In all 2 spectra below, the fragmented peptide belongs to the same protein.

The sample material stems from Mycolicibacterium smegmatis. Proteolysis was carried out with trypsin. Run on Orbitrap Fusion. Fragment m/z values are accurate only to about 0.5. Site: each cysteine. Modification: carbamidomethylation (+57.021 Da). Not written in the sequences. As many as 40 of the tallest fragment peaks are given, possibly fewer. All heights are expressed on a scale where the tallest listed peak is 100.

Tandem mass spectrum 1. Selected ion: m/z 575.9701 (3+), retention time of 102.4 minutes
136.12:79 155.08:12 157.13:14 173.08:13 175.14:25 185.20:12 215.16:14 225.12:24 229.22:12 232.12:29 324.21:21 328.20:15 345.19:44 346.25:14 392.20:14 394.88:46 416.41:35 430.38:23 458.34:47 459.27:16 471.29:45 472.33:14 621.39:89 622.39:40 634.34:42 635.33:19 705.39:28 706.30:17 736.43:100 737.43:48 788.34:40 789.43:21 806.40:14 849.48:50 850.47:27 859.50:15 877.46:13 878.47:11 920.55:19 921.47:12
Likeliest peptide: HSVFYATALDYLLGR (0.99)
Annotation: immonium Y 136.12; y(1)-18 157.13; y(3)^2+ 173.08; y(1) 175.14; y(2)-17 215.16; b(2) 225.12; y(2) 232.12; b(3) 324.21; y(3)-17 328.20; y(3) 345.19; b(7)-18^2+ 394.88; b(8)-18^2+ 430.38; y(4) 458.34; y(4) 13C 459.27; b(4) 471.29; b(4) 13C 472.33; y(5) 621.39; y(5) 13C 622.39; b(5) 634.34; b(5) 13C 635.33; b(6) 705.39; b(6) 13C 706.30; y(6) 736.43; y(6) 13C 737.43; b(7) 806.40; y(7) 849.48; y(7) 13C 850.47; b(8) 877.46; y(8) 920.55; y(8) 13C 921.47

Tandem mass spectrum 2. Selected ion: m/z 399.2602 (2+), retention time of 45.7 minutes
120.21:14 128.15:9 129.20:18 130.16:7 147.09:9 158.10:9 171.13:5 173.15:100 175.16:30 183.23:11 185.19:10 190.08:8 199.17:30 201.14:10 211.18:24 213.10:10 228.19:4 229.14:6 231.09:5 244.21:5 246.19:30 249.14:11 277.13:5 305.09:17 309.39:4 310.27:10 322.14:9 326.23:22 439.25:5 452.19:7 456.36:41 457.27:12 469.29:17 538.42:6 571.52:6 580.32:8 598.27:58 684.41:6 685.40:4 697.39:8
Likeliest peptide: IIDPLVK (0.99)
Annotation: y(1)-18 129.20; y(1) 147.09; a(2) 199.17; y(2)-18 228.19; y(2) 246.19; y(4) 456.36; y(4) 13C 457.27; y(5) 571.52; y(6) 684.41

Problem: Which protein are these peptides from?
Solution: Isochorismatase hydrolase (MSMEI_4501, I7FHV7).

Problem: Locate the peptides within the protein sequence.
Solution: IIDPLVK (30-36), HSVFYATALDYLLGR (96-110).

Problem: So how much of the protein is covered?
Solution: 22 of 179 residues, which is 12%.